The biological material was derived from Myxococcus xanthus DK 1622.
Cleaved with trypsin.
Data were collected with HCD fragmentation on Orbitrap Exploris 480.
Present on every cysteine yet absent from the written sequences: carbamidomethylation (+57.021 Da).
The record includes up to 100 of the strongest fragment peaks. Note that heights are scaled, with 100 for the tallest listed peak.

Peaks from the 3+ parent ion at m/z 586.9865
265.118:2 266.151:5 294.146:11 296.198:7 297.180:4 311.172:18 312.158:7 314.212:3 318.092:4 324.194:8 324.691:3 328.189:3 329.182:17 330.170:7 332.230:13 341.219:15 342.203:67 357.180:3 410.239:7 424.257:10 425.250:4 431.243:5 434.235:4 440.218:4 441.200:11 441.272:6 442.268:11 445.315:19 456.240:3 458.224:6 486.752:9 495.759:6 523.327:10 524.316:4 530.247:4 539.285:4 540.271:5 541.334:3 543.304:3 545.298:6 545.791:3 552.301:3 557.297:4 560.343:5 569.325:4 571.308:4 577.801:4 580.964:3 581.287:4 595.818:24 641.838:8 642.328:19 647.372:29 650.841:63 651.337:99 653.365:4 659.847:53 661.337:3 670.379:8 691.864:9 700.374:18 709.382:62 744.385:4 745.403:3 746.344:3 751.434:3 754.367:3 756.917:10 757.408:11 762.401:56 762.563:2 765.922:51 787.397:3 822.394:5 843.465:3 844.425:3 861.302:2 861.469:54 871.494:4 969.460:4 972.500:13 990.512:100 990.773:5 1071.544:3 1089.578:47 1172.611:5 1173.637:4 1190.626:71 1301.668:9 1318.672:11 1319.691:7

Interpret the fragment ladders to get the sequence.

The 3+ precursor ion, m/z 586.9865, has neutral mass 1757.938 Da.

The y series goes from the C-terminus, and its starting value is water plus a proton (19.018):
y? 332.230: +313.212 = an unread stretch
y? 445.315: +113.085 = L/I
y? 560.343: +115.028 = D
y? 647.372: +87.029 = S
y? 762.401: +115.029 = D
y? 861.469: +99.068 = V
y? 990.512: +129.043 = E
y? 1089.578: +99.066 = V
y? 1190.626: +101.048 = T
Taking the last y ion from MH+ leaves 568.32 = an unread stretch

b series, read from the N-terminus, starting from a proton (1.007):
b? 342.203: +341.196 = an unread stretch
b? 441.272: +99.069 = V
b? 569.325: +128.053 = Q
b? 670.379: +101.054 = T

Combined: <341.196>VQTVEVDSDL<313.212>. These steps give only the mass of each gap. L stands for leucine or isoleucine, which have the same mass.

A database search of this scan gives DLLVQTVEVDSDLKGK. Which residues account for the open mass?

The gap of 341.196 is DLL, calculated 341.195.
The gap of 313.212 is KGK, calculated 313.211.
The whole peptide comes to 1757.941 Da, against 1757.938 measured.

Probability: 99%
Identified fragments: {"990.512": "y9", "651.337": "y12-NH3++", "1190.626": "y11", "342.203": "b3", "650.841": "y12-H2O++", "709.382": "y13++", "762.401": "y7", "861.469": "y8", "659.847": "y12++", "765.922": "y14++", "1089.578": "y10", "647.372": "y6", "595.818": "y11++", "445.315": "y4", "311.172": "internal VQT-H2O", "700.374": "y13-H2O++", "329.182": "internal VQT", "341.219": "internal LVQ", "332.230": "y3", "972.500": "y9-H2O", "442.268": "internal LVQT", "757.408": "y14-NH3++", "756.917": "y14-H2O++", "1301.668": "y12-NH3", "486.752": "y9-H2O++", "670.379": "b6", "324.194": "y6++", "312.158": "internal TVE-H2O", "330.170": "internal TVE", "458.224": "internal QTVE", "441.272": "b4", "495.759": "y9++", "545.298": "y10++", "1172.611": "y11-H2O", "431.243": "y8++", "560.343": "y5", "744.385": "y7-H2O", "318.092": "internal DSD", "569.325": "b5", "751.434": "b7-H2O", "328.189": "internal VEV", "843.465": "y8-H2O", "552.301": "b5-NH3", "541.334": "a5"}